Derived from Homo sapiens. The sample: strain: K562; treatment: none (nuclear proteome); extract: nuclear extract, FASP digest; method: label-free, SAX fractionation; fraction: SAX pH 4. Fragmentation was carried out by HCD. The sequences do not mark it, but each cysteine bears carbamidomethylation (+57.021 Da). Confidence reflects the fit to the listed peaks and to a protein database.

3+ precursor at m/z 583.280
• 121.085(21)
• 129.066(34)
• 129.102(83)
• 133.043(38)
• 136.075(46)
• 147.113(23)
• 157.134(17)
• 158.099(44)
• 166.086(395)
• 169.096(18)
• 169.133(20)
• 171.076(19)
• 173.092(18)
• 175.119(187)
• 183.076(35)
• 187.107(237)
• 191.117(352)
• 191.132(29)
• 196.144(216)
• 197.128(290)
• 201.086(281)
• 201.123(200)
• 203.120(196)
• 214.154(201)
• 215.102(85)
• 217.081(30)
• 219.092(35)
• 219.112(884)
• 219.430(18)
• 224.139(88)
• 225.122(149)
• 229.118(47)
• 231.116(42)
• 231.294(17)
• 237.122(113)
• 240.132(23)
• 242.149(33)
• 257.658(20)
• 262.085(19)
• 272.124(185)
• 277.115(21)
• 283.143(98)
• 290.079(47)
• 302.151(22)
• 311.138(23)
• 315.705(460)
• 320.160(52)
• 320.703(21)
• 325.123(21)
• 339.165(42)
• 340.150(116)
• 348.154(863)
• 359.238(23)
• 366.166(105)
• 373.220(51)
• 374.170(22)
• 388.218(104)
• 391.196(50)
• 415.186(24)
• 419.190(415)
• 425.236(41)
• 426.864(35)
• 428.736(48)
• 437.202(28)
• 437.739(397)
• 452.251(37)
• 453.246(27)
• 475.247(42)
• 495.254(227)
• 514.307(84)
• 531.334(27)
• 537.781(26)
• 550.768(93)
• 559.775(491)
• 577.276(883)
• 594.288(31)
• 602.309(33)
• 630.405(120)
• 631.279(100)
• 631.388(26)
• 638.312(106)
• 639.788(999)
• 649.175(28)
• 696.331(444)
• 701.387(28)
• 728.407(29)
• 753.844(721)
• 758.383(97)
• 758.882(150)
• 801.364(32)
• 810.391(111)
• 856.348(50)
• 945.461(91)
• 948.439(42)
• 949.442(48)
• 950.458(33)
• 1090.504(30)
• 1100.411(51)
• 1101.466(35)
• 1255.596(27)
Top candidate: QLDLCEDEDVSIRR, 0.99
Formula: C70H118N22O28S
Matched intensity: 52%
Backbone bonds with an ion: 11 of 13
Protein: Apoptosis inhibitor 5 (API5, Q9BZZ5)
Position in protein: 67-80
Observed mass: 1746.818 Da
Order not shown by the fragments: S11-R13
Assigned peaks: 175.119 y1 +R, 531.334 y4 +SIR, 630.405 y5 +V, 315.705 y5 2+, 373.220 y6 2+ +D, 437.739 y7 2+ +E, 495.254 y8 2+ +D, 559.775 y9 2+ +E, 639.788 y10 2+ +C, 696.331 y11 2+ +L, 753.844 y12 2+ +D, 810.391 y13 2+ +L, 242.149 b2 +QL, 514.307 y4-NH3, 257.658 y4-NH3 2+, 728.407 y6-NH3, 428.736 y7-H2O 2+, 550.768 y9-H2O 2+, 631.279 y10-NH3 2+, 224.139 b2-H2O, 225.122 b2-NH3, 339.165 b3-H2O, 340.150 b3-NH3, 452.251 b4-H2O, 856.348 b7-H2O, 1100.411 b9-H2O, 214.154 a2, 577.276 prec-H2O 3+, 169.096 VS-H2O internal, 187.107 VS internal, 201.123 SI internal, 215.102 DV internal, 229.118 LD internal, 262.085 CE-CO internal, 290.079 CE internal, 133.043 C(cam) immonium